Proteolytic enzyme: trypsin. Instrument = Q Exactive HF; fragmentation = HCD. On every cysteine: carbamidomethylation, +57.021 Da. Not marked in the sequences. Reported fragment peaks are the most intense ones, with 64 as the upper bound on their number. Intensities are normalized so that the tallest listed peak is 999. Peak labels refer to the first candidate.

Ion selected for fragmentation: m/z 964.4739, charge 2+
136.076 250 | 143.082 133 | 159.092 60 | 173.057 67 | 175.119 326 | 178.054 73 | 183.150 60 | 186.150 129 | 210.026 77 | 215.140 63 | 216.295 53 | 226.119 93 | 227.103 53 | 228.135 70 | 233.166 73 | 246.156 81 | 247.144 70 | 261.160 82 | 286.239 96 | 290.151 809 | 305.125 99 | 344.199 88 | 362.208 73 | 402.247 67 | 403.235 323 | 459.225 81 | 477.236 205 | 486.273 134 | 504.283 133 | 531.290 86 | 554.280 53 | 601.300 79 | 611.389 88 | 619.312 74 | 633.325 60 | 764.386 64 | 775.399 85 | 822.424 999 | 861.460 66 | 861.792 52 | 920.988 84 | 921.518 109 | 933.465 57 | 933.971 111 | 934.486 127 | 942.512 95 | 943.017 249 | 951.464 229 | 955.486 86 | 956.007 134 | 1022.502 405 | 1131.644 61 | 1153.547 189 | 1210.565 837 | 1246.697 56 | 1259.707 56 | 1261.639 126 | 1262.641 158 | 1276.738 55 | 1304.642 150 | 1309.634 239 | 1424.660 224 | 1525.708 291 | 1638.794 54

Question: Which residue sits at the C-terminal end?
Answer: Arginine, written R.

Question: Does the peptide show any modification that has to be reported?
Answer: Yes. To be listed: carbamylation on the N-terminus.

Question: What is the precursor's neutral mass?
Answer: (m/z − 1.00728) × 2 = 1926.933 Da.

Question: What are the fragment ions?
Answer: y7+ at 822.424, y11+ at 1210.565, b2+ at 290.151, y9+ at 1022.502, y1+ at 175.119, b3+ at 403.235, y14+ at 1525.708, y12+ at 1309.634, y8+ at 951.464, y13+ at 1424.660, internal-FLTD at 477.236, y10+ at 1153.547, b4-H2O+ at 486.273, b1+ at 143.082, b4+ at 504.283, internal-FLT-H2O at 344.199, y4+ at 531.290, b7+ at 775.399, internal-FL at 261.160, b5-H2O+ at 601.300, b5+ at 619.312, internal-FLT at 362.208, internal-FL-CO at 233.166, internal-QV at 228.135, y3+ at 402.247, internal-LT at 215.140, y15+ at 1638.794, internal-EP at 227.103

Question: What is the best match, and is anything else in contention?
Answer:
1. [+43.0058]-VFLTDVGMAEPGHEQVR (highly likely)

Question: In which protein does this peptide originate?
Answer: DUF748 domain-containing protein (NITINOP_2924, A0A0S4KXK6), residues 960 to 976.